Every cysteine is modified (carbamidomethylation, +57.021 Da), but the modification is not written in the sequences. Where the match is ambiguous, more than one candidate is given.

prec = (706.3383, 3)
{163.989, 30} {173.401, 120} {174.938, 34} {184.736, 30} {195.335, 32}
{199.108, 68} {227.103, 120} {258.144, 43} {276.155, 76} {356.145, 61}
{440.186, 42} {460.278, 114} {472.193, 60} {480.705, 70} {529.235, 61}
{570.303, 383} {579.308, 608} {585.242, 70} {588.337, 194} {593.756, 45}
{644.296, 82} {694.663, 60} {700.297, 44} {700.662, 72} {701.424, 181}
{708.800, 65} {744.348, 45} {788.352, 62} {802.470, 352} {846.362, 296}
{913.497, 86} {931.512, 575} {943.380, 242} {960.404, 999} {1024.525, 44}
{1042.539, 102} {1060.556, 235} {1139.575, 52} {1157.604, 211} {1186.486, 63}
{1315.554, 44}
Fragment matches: y2 +EK at 276.16, y4 +AL at 460.28, y5 +Q at 588.34, y6 +L at 701.42, y7 +T at 802.47, y8 +E at 931.51, y9 +E at 1060.56, y10 +P at 1157.60, y10(2+) at 579.31, b6 at 644.30, b8 +SD at 846.36, b9 +N at 960.40, b9(2+) at 480.71, b10(2+) +P at 529.24, b11(2+) +E at 593.76, b12 +E at 1315.55, b13(2+) +T at 708.80, y2-H2O at 258.14, y8-H2O at 913.50, y9-H2O at 1042.54, y10-H2O(2+) at 570.30, b9-NH3 at 943.38, b9-NH3(2+) at 472.19, b11-NH3(2+) at 585.24, prec-NH3(3+) at 700.66, int PE-CO at 199.11, int PE at 227.10, int PEE at 356.15
Peptide matches:
1) GDN(deam)RVTSDNPEETLQALEK (confidence 0.90)
PTMs: deamidation on N3; Formula: C86H141N25O37; Monoisotopic mass: 2115.9920 Da; Precursor mass error: +0.5 ppm; Matched intensity: 89%; Bonds covered: 10 of 18; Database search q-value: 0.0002; Source protein: Chaperone protein ClpB (clpB, A0A0D8FVV8); Neutral mass: 2115.993 Da; Residues the ladder does not order: G1-T6, S7-D8, A16-L17, E18-K19

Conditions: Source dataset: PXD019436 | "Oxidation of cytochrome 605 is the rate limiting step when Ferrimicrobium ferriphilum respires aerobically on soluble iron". The sample was prepared from Ferrimicrobium acidiphilum DSM 19497. Experimental condition: run type: fraction series; strain: DSM 19497; material: cells; fraction: basic reverse phase fraction 03. Proteins were digested with trypsin. Spectra were acquired by HCD fragmentation; the instrument was Orbitrap Fusion.